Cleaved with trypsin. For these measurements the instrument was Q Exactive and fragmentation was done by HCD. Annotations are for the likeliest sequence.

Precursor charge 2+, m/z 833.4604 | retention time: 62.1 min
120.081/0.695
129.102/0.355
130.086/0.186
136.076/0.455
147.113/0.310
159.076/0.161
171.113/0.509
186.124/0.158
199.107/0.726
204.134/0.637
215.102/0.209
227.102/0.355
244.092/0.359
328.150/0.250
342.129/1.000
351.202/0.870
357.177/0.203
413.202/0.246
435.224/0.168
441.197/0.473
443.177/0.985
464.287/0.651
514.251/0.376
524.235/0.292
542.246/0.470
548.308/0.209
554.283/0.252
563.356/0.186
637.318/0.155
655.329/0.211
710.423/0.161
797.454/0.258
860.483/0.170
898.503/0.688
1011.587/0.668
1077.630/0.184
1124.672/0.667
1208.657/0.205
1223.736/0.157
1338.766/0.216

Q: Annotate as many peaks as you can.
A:
* 120.08 = imm F
* 129.10 = y1-H2O
* 130.09 = y1-NH3
* 147.11 = y1
* 171.11 = a2
* 186.12 = y2-H2O
* 199.11 = b2
* 204.13 = y2
* 215.10 = internal DV
* 227.10 = internal PE
* 328.15 = b3
* 342.13 = internal PED
* 351.20 = y3
* 435.22 = internal TSFV
* 441.20 = internal PEDV
* 443.18 = b4
* 464.29 = y4
* 514.25 = a5
* 524.24 = b5-H2O
* 542.25 = b5
* 554.28 = internal PEDVL
* 563.36 = y5
* 637.32 = b6-H2O
* 655.33 = b6
* 710.42 = y6
* 797.45 = y7
* 898.50 = y8
* 1011.59 = y9
* 1124.67 = y10
* 1223.74 = y11
* 1338.77 = y12

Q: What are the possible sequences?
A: TPEDVLLTSFVLFGK
Assignment confidence: 0.99
Other candidates: none in contention

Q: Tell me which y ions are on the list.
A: y1, y2, y3, y4, y5, y6, y7, y8, y9, y10, y11 and y12.

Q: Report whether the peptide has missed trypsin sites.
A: It has none.

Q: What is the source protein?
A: Glutamyl-tRNA(Gln) amidotransferase subunit A (gatA, B5Y6V0, Coprothermobacter proteolyticus), residues 213 to 227.